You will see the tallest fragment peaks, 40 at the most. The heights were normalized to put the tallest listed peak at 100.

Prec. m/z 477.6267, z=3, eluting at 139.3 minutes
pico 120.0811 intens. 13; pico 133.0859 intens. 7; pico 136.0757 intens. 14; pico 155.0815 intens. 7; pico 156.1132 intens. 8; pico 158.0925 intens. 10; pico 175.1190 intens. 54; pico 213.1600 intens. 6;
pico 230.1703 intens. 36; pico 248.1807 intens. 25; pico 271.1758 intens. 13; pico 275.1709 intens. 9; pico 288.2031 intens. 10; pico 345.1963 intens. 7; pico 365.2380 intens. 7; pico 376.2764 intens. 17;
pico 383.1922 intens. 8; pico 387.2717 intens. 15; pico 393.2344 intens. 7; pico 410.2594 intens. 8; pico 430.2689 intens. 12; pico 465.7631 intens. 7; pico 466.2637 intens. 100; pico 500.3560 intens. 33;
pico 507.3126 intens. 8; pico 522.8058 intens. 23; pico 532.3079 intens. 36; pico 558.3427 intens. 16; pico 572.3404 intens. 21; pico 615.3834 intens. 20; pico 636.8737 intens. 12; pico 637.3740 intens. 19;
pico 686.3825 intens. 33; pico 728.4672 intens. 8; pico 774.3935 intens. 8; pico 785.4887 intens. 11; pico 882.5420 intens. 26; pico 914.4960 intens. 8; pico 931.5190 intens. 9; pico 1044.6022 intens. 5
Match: (tmt)-YRPGLDLVLR - 99%
Mods: a TMT 6/10/11-plex tag on the N-terminus; Theoretical neutral mass: 1429.8608 Da; Intensity explained: 76%; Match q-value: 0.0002; Organism: Homo sapiens; Neutral mass: 1429.858 Da; Residues the ladder does not order: none
Fragment annotation:
136.0757: Imm-Y
155.0815: int PG
158.0925: y1-NH3
175.1190: y1
213.1600: int LV
230.1703: intact tag
271.1758: y2-NH3
275.1709: b2 2+
288.2031: y2
365.2380: a1
383.1922: int PGLD
387.2717: y3
393.2344: b1
466.2637: b6 2+
500.3560: y4
522.8058: b7 2+
532.3079: b2-NH3
572.3404: b8 2+
615.3834: y5
686.3825: b4-NH3
728.4672: y6
785.4887: y7
882.5420: y8
914.4960: b6-NH3
931.5190: b6
1044.6022: b7

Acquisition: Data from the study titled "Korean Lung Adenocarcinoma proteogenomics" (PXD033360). The sample under study is from Homo sapiens. Experimental condition: material: lung tissue; clinical group: never-smoker lung adenocarcinoma without EGFR or ALK alteration; extract: tryptic peptides, high-pH reversed-phase fraction, global proteome; fraction: 10. Digestion of the proteins employed trypsin. MS2 spectra: HCD, acquired on Q Exactive.